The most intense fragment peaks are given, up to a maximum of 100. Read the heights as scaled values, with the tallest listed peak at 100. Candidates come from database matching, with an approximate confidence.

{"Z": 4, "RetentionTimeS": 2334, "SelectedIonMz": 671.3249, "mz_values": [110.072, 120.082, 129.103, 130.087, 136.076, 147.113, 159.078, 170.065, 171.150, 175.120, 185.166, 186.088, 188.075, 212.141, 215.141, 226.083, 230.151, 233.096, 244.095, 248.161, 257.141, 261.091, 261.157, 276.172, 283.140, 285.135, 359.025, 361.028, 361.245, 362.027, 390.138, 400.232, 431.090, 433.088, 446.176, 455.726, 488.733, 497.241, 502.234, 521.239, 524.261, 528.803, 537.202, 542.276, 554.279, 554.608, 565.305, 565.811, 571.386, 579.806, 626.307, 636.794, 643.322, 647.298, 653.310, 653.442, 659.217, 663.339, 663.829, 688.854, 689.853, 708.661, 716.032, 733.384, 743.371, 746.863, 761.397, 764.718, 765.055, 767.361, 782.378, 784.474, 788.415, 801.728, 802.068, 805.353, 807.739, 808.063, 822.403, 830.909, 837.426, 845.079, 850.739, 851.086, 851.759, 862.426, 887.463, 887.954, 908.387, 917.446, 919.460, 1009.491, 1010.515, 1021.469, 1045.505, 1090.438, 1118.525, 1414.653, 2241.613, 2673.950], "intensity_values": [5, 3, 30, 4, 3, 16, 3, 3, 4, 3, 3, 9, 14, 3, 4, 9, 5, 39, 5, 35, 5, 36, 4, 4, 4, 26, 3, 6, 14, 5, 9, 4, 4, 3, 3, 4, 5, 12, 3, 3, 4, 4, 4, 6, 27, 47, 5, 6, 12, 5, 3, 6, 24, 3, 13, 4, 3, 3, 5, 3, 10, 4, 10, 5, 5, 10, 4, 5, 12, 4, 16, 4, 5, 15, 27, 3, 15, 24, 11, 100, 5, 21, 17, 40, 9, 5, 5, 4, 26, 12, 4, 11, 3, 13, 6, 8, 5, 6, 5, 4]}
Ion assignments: 147.113 [y1 +K] | 689.853 [y11^2+] | 554.608 [y14^3+ +PAD] | 887.954 [y15^2+ +L] | 1009.491 [y17^2+ +DQ] | 716.032 [y18^3+ +K] | 765.055 [y19^3+ +F] | 808.063 [y20^3+ +E] | 851.086 [y21^3+ +E] | 261.091 [b2 +ME] | 390.138 [b3 +E] | 537.202 [b4 +F] | 908.387 [b7 +KDQ] | 1021.469 [b8 +L] | 1118.525 [b9 +P] | 129.103 [y1-H2O] | 130.087 [y1-NH3] | 822.403 [y14-H2O^2+] | 647.298 [b5-H2O] | 502.234 [b8-H2O^2+] | 233.096 [a2] | 120.082 [imm(F)]
Possible sequences:
* MEEFKDQLPADEC[Carbamidomethyl]N[Deamidated]KLKEEISK (70%)
* MEEFKDQLPADEC[Carbamidomethyl]NKLKEEISK with an M+1 precursor (20%)
A deamidated peptide is hard to tell from a heavier isotope of the unmodified one.
Species: Homo sapiens

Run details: Taxon: Homo sapiens. The proteins were cleaved with trypsin. How were the ions fragmented? By HCD.